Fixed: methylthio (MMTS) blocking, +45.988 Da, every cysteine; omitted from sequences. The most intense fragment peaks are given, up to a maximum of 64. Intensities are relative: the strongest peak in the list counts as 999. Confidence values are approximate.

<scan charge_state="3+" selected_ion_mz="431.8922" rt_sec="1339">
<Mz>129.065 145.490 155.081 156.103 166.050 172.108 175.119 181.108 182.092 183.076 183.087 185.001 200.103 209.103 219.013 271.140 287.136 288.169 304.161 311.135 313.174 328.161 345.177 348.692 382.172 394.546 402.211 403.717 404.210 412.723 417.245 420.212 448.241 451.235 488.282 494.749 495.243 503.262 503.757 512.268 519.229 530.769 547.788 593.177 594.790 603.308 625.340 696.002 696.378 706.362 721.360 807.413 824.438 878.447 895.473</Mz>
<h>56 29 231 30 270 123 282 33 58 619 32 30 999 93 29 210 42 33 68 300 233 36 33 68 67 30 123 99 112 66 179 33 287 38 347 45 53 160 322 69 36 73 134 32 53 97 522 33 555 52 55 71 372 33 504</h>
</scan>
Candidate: AQAQAQAHALER
Match probability: 0.99
PTMs: none
Molecular formula: C53H88N20O18
Mass error: -2.9 ppm
Intensity explained: 80%
Backbone bonds with an ion: 10 of 11
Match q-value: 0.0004
Order taken from the database: A1-Q2
Fragment annotation: y1 at 175.119, y2 at 304.161, y3 at 417.245, y4 at 488.282, y5 at 625.340, y5²⁺ at 313.174, y6 at 696.378, y6²⁺ at 348.692, y7 at 824.438, y7²⁺ at 412.723, y8 at 895.473, y8²⁺ at 448.241, y9²⁺ at 512.268, y10²⁺ at 547.788, b2 at 200.103, b3 at 271.140, y2-NH3 at 287.136, y7-NH3 at 807.413, y7-H2O²⁺ at 403.717, y7-NH3²⁺ at 404.210, y8-NH3 at 878.447, y9-H2O²⁺ at 503.262, y9-NH3²⁺ at 503.757, y11-NH3²⁺ at 603.308, b2-H2O at 182.092, b2-NH3 at 183.076, b4-NH3 at 382.172, a2 at 172.108, AH-CO internal at 181.108, AH internal at 209.103, QAQ internal at 328.161

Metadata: The sample material stems from Marchantia polymorpha. Digestion protease: trypsin. Acquired on Orbitrap Exploris 480 with HCD.